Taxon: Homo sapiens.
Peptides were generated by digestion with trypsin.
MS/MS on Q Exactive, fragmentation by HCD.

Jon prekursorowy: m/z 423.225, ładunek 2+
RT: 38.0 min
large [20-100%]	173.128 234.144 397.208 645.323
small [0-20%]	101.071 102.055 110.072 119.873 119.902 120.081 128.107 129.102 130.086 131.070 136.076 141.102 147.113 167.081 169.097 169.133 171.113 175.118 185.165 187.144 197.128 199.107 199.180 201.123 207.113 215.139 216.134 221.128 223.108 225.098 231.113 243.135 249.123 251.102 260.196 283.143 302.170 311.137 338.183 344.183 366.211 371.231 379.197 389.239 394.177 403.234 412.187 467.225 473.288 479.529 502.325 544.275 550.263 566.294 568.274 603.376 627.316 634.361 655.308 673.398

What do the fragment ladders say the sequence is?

Converting the precursor at m/z 423.225 (2+) to neutral mass gives 844.435 Da.

From the C-terminus, the y series, with water plus one proton (19.018) as its origin:
y1 147.113: +128.095 = K
y2 234.144: +87.031 = S
y3 397.208: +163.064 = Y
y4 544.275: +147.067 = F
y5 645.323: +101.048 = T
End of the y ladder to MH+: 200.12 = possibly L/I + S, or T + V

b ions in order from the N-terminus, measured from a proton (1.007):
b2 201.123: +200.116 = possibly L/I + S, or T + V
b3 302.170: +101.047 = T

Together the steps give {200.116}TFYSK, with each open stretch written as its mass.

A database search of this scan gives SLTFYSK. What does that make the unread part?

The gap of 200.116 is SL, calculated 200.116.
Total: 844.433 Da calculated, 844.435 Da from the precursor.

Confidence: 98%
Peak annotations: [(173.128, "a2"), (234.144, "y2"), (397.208, "y3"), (645.323, "y5"), (136.076, "immonium Y"), (221.128, "int TF-CO"), (147.113, "y1"), (129.102, "y1-H2O"), (249.123, "int TF"), (201.123, "b2"), (544.275, "y4"), (120.081, "immonium F"), (130.086, "y1-NH3"), (216.134, "y2-H2O"), (187.144, "int LT-CO"), (215.139, "int LT"), (412.187, "int TFY"), (251.102, "int YS"), (223.108, "int YS-CO"), (283.143, "int FY-CO"), (627.316, "y5-H2O"), (379.197, "y3-H2O"), (197.128, "int LT-H2O"), (311.137, "int FY"), (231.113, "int TF-H2O"), (394.177, "int TFY-H2O"), (302.170, "b3")]